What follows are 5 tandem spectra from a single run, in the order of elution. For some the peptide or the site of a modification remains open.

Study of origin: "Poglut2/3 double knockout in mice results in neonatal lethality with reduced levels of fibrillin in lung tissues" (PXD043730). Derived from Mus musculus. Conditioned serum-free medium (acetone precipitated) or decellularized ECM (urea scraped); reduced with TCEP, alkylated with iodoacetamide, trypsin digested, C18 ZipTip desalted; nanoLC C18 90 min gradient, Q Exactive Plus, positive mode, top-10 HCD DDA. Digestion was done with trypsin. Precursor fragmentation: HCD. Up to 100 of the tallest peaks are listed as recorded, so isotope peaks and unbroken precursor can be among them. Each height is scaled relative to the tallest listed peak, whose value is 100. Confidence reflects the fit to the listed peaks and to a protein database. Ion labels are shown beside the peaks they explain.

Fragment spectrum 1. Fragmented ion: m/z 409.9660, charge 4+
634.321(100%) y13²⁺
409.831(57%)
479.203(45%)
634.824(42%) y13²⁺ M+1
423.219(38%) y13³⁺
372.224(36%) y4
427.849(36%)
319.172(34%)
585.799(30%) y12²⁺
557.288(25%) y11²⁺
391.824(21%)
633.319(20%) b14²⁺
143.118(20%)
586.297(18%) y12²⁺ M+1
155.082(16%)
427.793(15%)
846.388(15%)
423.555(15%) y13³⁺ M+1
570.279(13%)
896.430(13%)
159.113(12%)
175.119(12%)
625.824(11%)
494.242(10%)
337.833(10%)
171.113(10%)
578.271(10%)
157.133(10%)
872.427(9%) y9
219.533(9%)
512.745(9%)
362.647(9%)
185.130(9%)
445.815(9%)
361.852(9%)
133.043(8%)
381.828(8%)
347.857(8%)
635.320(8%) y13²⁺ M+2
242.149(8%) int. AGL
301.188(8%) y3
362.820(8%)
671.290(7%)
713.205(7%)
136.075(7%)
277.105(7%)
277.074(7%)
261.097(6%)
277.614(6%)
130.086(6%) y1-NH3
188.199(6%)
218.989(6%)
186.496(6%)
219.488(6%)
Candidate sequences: {"GAAGLPGP(ox)KGDRGDAGPK": 0.35}

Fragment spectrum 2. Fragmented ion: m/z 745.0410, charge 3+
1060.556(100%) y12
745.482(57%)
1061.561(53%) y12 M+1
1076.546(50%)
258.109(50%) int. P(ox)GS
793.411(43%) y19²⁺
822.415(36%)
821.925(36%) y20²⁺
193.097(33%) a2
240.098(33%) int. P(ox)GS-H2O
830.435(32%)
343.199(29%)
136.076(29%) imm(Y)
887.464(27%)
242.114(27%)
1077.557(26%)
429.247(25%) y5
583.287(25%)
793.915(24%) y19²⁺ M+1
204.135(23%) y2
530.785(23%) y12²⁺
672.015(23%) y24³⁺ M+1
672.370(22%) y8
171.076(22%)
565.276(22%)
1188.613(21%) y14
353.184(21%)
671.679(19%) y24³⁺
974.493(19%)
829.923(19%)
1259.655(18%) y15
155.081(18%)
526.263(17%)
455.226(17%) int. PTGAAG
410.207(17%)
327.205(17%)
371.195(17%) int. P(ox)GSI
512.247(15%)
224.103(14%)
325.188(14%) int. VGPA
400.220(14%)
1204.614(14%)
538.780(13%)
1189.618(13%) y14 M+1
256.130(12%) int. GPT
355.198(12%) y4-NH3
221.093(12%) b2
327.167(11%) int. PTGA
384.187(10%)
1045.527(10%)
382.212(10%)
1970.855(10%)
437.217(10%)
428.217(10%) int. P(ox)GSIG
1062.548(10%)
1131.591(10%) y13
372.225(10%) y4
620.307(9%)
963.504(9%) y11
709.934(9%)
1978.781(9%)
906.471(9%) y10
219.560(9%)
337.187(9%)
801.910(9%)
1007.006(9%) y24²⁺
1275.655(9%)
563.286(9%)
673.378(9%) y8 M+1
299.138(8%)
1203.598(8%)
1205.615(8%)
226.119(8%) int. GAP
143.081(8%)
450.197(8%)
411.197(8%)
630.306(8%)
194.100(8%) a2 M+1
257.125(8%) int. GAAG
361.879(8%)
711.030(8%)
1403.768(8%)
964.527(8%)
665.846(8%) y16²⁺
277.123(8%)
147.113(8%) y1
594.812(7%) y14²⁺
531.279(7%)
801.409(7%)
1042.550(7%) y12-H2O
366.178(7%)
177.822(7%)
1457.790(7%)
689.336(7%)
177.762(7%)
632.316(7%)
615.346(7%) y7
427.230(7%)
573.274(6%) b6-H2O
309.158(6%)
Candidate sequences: {"GYP(ox)GSIGPTGAAGAPGPHGSVGPAGK": 0.75}

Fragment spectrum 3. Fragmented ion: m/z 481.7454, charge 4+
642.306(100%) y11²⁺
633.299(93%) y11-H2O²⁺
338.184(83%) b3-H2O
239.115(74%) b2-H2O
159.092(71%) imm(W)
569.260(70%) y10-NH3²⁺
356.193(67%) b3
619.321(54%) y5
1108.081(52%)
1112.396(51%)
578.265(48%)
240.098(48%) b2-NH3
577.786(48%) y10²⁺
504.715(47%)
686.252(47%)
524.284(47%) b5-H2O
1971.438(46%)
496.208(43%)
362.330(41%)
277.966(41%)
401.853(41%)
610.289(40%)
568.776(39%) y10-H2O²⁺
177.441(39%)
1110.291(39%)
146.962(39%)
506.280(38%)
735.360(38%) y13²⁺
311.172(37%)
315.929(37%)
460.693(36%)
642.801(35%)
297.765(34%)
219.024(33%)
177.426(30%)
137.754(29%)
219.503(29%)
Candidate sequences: {"QQVVSVEEALLATGQWK with a calcium ion in place of two protons (+37.947 Da) (unlocalised)": 0.40}

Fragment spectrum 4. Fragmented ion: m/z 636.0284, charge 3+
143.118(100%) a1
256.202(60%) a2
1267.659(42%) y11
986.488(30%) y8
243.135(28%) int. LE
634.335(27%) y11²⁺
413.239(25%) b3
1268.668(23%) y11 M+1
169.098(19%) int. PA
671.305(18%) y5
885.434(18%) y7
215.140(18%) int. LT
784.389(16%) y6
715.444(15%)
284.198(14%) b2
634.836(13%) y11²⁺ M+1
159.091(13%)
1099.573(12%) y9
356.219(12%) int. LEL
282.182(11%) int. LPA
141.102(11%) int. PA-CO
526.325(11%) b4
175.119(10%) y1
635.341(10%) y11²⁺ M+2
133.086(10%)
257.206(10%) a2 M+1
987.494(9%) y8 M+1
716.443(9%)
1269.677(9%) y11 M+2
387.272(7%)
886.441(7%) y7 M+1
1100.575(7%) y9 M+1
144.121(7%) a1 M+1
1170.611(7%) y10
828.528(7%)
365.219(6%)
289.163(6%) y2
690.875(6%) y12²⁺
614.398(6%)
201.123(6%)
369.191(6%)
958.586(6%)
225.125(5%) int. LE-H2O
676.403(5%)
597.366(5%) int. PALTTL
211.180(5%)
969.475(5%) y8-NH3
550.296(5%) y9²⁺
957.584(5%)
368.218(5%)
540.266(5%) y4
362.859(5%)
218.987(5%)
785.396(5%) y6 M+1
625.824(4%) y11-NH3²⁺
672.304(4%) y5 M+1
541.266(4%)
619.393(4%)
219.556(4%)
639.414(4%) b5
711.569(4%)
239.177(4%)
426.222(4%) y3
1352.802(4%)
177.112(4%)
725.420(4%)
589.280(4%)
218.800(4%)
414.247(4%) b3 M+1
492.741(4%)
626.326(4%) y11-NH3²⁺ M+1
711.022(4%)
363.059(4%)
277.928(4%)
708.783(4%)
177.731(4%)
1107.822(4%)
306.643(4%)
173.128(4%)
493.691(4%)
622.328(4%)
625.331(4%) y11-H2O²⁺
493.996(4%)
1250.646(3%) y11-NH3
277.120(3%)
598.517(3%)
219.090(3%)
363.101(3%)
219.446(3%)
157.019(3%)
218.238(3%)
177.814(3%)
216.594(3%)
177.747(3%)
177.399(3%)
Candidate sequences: {"(cam)-ILELLPALTTLMNHNR": 0.70}

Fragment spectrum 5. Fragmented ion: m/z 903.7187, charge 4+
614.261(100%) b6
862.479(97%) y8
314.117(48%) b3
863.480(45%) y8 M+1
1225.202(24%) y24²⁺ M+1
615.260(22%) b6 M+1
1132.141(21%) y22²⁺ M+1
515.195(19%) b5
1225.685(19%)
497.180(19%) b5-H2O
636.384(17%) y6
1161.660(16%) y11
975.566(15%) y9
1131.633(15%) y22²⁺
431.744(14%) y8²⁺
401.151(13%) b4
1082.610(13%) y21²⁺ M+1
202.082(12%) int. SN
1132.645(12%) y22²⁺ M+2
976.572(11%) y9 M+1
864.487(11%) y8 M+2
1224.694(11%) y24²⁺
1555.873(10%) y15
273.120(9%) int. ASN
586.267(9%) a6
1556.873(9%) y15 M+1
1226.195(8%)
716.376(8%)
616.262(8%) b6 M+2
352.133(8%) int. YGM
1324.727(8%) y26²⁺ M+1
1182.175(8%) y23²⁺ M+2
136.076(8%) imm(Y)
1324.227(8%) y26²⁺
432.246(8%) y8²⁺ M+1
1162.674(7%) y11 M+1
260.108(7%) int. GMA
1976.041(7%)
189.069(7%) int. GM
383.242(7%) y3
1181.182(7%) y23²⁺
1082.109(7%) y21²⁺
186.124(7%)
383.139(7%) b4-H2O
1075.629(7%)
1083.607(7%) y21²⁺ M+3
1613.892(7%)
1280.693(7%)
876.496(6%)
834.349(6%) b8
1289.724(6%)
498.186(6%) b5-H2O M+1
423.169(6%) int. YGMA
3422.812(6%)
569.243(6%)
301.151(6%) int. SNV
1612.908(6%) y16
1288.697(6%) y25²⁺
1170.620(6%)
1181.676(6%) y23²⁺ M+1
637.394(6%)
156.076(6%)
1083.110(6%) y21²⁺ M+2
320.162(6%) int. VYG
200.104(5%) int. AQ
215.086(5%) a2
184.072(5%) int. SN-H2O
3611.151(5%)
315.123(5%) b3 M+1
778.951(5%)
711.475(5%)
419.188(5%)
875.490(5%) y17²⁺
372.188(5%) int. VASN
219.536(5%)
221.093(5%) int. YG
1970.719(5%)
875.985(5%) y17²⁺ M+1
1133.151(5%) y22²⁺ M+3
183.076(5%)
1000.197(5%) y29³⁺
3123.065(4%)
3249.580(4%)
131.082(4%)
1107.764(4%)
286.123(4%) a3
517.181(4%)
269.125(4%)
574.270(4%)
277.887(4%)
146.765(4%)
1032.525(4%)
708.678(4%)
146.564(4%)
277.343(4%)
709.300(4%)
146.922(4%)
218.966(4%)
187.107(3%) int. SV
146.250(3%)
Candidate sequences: {"C(pyrocam)VASNVYGMAQSVVNLSVHGPPTVSVLPEGPVHVK": 0.70}